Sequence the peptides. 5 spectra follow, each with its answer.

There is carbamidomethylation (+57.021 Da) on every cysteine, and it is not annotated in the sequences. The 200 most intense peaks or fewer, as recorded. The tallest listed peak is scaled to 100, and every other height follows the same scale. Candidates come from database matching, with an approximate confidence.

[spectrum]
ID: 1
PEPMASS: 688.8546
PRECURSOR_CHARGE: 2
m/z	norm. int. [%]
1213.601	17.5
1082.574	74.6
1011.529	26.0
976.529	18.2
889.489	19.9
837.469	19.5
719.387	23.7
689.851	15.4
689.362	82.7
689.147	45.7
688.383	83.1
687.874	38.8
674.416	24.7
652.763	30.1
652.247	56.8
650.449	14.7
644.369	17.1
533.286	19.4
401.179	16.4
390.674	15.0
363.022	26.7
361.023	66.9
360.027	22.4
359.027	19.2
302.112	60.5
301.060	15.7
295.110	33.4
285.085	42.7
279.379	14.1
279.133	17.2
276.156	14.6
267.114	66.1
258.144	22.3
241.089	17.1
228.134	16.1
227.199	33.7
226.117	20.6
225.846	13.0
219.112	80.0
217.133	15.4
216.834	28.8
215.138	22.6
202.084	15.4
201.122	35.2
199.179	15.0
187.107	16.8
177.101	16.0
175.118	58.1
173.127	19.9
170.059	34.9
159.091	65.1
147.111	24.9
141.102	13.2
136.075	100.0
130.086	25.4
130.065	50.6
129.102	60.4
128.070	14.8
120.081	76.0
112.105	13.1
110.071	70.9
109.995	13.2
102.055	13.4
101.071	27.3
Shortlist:
1) WDVSGISVASVEK (0.99)
Labelled peaks: 102.055 is Imm-E, 129.102 is y1-H2O, 130.086 is y1-NH3, 147.111 is y1, 159.091 is Imm-W, 258.144 is y2-H2O, 276.156 is y2, 302.112 is b2, 401.179 is b3, 533.286 is y5, 719.387 is y7, 889.489 is y9, 976.529 is y10

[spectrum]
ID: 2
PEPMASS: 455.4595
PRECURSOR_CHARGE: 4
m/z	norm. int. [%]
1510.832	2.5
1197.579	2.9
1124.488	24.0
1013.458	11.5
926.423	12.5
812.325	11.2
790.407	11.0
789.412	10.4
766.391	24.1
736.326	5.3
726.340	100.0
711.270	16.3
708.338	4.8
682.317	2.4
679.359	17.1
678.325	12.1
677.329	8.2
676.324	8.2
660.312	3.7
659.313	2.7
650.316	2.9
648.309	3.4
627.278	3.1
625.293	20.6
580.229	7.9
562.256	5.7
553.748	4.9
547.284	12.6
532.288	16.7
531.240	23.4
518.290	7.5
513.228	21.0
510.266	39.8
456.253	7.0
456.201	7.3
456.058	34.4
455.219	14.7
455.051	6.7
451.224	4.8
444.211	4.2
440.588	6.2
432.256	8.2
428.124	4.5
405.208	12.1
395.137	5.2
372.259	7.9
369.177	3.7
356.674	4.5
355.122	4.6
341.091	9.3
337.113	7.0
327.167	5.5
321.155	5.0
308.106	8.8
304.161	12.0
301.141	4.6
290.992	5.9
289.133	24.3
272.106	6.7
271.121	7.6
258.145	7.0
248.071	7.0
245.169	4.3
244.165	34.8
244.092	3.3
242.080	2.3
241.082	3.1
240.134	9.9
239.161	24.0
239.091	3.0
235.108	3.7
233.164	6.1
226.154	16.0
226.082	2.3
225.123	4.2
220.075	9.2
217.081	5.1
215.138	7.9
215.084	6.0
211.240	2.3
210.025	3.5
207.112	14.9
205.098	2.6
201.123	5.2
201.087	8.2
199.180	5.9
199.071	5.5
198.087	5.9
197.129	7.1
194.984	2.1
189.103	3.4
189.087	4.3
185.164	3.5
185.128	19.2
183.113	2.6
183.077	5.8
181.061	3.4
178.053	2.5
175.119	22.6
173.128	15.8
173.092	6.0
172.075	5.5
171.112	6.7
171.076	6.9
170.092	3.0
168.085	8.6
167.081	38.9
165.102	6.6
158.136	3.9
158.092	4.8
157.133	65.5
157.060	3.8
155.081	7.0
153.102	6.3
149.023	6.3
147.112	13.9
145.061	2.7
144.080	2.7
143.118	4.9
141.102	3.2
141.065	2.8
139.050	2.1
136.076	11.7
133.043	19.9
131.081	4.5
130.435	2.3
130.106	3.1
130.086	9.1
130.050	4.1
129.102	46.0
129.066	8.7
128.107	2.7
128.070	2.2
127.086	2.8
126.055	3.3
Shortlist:
1) KEEGSFQSCSFCKPK (0.99)
Labelled peaks: 129.102 is y1-H2O, 130.086 is y1-NH3, 130.106 is y1-H2O 13C, 133.043 is Imm-C(cam), 147.112 is y1, 226.154 is y2-H2O, 240.134 is b2-H2O, 244.165 is y2, 245.169 is y2 13C, 258.145 is b2, 369.177 is b3-H2O, 372.259 is y3, 395.137 is internal CSF, 444.211 is b4, 513.228 is b5-H2O, 531.240 is b5, 532.288 is y4, 562.256 is y9-H2O++, 679.359 is y5, 766.391 is y6, 926.423 is y7, 1013.458 is y8, 1124.488 is y9-NH3

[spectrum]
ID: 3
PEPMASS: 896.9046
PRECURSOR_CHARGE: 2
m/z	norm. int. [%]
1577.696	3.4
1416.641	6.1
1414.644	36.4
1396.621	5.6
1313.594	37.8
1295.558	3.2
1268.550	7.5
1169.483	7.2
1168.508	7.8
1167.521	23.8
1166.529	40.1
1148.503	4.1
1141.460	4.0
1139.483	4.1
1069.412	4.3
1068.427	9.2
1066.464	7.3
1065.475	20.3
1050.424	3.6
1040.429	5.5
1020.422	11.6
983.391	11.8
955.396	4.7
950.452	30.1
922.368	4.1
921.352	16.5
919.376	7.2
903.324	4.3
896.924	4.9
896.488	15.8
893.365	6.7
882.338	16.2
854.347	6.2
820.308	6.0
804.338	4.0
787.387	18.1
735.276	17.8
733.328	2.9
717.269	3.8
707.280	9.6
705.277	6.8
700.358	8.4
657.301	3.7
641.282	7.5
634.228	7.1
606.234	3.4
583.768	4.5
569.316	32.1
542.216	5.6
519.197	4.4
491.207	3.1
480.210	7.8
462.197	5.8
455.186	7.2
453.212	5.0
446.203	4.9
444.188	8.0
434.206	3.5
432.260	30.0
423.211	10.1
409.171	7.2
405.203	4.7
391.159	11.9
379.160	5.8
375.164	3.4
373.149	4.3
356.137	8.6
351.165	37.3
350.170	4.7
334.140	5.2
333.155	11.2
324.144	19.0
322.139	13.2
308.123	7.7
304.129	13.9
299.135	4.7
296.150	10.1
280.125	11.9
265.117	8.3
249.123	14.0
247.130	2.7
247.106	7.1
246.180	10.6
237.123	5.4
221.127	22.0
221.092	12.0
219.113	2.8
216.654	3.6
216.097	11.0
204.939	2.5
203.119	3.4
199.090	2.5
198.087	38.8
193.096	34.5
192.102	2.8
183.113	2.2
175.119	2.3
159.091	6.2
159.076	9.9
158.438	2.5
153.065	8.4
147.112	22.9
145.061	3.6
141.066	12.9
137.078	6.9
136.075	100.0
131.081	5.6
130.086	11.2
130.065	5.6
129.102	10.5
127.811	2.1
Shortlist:
1) ASGYTFTDYAM[+15.9949]HWVK (0.99)
Labelled peaks: 129.102 is y1-H2O, 130.086 is y1-NH3, 131.081 is a2, 136.075 is Imm-Y, 137.078 is Imm-Y 13C, 141.066 is b2-H2O, 145.061 is internal SG, 147.112 is y1, 159.076 is b2, 159.091 is Imm-W, 193.096 is internal GY-CO, 198.087 is b3-H2O, 199.090 is b3-H2O 13C, 216.097 is b3, 221.092 is internal GY, 221.127 is internal TF-CO, 237.123 is internal YT-CO, 246.180 is y2, 247.106 is internal YT-H2O, 249.123 is internal TF, 265.117 is internal YT, 296.150 is internal HW-CO, 304.129 is internal GYT-H2O, 308.123 is internal SGY, 322.139 is internal GYT, 324.144 is internal HW, 350.170 is internal TFT, 351.165 is a4, 356.137 is internal AM[+15.9949]H, 379.160 is b4, 409.171 is internal SGYT, 423.211 is internal HWV, 432.260 is y3, 462.197 is b5-H2O, 480.210 is b5, 519.197 is internal YAM[+15.9949]H, 542.216 is internal AM[+15.9949]HW, 569.316 is y4, 583.768 is y9++, 657.301 is y10++, 787.387 is y6, 950.452 is y7, 1065.475 is y8, 1166.529 is y9, 1313.594 is y10, 1396.621 is y11-H2O, 1414.644 is y11, 1577.696 is y12

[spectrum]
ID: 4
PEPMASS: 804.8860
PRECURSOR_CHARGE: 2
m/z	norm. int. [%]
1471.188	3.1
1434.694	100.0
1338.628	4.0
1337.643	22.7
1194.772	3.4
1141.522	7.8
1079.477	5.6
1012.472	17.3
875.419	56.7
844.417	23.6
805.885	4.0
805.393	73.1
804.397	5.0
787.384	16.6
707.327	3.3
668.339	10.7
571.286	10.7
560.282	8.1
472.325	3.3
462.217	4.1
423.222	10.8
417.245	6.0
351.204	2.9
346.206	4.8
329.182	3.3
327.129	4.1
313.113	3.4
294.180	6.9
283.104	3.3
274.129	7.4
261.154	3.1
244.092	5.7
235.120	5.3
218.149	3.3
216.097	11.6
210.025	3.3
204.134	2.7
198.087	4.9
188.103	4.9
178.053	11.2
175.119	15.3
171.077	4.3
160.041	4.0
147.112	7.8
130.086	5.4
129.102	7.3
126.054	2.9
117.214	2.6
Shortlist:
1) SSPPVEHPAGTSTADR (0.90)
Labelled peaks: 175.119 is y1, 235.120 is internal HP, 294.180 is internal PPV, 423.222 is internal PPVE, 560.282 is internal PPVEH, 707.327 is y7, 875.419 is y9, 1012.472 is y10, 1141.522 is y11, 1337.643 is y13, 1434.694 is y14

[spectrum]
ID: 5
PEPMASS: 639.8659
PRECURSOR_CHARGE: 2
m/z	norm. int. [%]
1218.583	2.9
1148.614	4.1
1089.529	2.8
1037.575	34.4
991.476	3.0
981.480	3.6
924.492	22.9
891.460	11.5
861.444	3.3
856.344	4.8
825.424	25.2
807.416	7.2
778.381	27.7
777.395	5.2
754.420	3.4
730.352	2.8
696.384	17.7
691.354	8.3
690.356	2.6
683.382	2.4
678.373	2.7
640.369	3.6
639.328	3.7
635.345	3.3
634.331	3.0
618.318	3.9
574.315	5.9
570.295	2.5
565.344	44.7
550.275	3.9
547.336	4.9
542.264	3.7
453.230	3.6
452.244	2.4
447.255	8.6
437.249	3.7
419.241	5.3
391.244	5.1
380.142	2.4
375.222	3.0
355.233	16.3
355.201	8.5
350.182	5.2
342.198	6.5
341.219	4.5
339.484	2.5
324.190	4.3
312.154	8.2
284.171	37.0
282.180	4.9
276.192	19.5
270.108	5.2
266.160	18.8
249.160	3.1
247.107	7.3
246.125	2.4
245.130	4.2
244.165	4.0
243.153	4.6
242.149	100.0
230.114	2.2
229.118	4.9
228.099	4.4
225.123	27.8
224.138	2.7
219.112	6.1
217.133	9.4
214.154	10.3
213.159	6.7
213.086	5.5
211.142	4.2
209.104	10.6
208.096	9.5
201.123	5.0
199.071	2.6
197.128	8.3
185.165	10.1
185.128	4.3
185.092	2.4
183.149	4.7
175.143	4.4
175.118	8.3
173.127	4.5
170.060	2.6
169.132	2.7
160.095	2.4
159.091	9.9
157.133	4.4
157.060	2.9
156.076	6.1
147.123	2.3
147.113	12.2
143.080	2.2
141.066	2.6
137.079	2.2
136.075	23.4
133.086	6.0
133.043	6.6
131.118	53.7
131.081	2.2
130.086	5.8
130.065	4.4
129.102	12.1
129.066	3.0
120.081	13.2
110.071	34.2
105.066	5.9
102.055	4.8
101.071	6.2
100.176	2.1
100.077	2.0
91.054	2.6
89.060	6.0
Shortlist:
1) LQLVEMPLAHK (0.99)
Labelled peaks: 101.071 is Imm-Q, 102.055 is Imm-E, 110.071 is Imm-H, 129.102 is y1-H2O, 130.086 is y1-NH3, 147.113 is y1, 157.133 is internal LA-CO, 183.149 is internal PL-CO, 185.128 is internal LA, 185.165 is internal LV-CO, 201.123 is internal VE-CO, 209.104 is internal AH, 211.142 is internal PL, 213.159 is internal LV, 214.154 is a2, 224.138 is b2-H2O, 225.123 is b2-NH3, 229.118 is internal VE, 242.149 is b2, 243.153 is b2 13C, 266.160 is y2-H2O, 282.180 is internal PLA, 284.171 is y2, 341.219 is internal QLV, 355.233 is b3, 419.241 is internal PLAH, 565.344 is y5, 574.315 is y10-H2O++, 696.384 is y6, 807.416 is y7-H2O, 825.424 is y7, 924.492 is y8, 1037.575 is y9, 1148.614 is y10-NH3

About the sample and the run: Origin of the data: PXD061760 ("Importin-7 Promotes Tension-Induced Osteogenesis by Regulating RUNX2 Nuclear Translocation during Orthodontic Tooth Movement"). Derived from Rattus norvegicus. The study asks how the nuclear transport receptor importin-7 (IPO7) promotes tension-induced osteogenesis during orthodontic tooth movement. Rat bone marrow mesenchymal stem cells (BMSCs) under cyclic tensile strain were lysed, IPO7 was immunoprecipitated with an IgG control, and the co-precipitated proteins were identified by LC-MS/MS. The peptides come from proteins digested with trypsin. These spectra were measured on Q Exactive. These are deconvoluted peaks, so an ion of higher charge, the precursor included, can appear at its 1+ m/z.